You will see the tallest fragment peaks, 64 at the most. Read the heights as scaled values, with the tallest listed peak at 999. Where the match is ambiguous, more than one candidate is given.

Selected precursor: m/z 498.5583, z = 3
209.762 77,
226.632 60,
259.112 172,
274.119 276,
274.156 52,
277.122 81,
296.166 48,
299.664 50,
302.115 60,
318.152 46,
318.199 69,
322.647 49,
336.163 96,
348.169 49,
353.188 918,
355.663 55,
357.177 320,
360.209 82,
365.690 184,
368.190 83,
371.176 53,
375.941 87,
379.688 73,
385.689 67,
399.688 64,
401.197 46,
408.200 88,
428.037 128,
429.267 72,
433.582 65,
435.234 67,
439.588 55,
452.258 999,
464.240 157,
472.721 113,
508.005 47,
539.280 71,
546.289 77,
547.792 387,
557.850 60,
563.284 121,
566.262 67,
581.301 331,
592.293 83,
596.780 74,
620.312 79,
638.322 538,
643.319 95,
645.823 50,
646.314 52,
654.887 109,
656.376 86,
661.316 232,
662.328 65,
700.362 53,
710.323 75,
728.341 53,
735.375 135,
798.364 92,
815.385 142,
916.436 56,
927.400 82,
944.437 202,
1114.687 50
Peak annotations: y4 (452.258); y3 (353.188); y6 (638.322); y10-98^2+ (547.792); y5 (581.301); a2 (274.119); b5-98 (661.316); b8-98 (944.437); b3 (464.240); b7-98 (815.385); y7 (735.375); y5-18 (563.284); b8-98^2+ (472.721); y3-17 (336.163); b7-98^2+ (408.200); y7^2+ (368.190); b4 (592.293); y6-18 (620.312); y10^2+ (596.780); b6-98^2+ (379.688); y4-17 (435.234); b2 (302.115); y4^2+ (226.632); y2 (296.166)
Candidate: DWR(+6.02)QS(+79.97)PGEVGDR(+6.02)
Estimated confidence: firm, 99%
Monoisotopic mass: 1492.6499 Da | Share of listed intensity explained: 63% | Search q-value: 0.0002

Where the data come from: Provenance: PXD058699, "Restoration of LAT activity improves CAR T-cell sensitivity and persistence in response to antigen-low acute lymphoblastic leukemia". Biological source: Homo sapiens. Sample details: strain: Jurkat (CD22BBz CAR clone) co-incubated with NALM6; material: cells; time: 15 min co-incubation; extract: phosphopeptides (TiO2 and Fe-NTA enrichment); fraction: high pH fraction 11. The peptides result from digestion with trypsin. Instrument: Q Exactive HF-X; fragmentation: HCD.